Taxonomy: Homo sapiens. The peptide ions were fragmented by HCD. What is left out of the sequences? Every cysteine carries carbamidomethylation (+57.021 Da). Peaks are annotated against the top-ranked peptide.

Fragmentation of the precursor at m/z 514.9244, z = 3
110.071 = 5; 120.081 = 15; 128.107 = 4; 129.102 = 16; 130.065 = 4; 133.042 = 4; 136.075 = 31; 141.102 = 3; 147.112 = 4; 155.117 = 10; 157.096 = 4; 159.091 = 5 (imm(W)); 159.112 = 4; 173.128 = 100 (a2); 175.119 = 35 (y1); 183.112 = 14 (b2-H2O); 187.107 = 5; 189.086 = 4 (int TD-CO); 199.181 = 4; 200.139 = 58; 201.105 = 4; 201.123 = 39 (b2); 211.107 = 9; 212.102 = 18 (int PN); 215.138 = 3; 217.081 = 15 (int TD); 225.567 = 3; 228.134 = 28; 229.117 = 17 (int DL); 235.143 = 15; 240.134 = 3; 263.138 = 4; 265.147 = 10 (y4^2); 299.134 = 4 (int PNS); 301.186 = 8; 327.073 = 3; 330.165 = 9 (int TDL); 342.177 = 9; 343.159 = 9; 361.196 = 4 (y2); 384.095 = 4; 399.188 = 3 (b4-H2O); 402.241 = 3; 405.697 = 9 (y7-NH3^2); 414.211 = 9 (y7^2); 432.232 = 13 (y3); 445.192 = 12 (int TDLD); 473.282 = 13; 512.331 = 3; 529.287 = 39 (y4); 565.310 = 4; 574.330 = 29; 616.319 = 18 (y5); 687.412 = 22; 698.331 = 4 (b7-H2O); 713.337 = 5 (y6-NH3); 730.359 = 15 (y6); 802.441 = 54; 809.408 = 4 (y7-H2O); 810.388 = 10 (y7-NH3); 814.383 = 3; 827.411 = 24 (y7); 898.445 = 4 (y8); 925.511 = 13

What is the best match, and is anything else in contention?
1) TVTDLDAPNSPAWR (prob. 0.99)

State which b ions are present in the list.
b2.

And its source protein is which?
Cadherin-3 (CDH3, P22223), residues 350 to 363.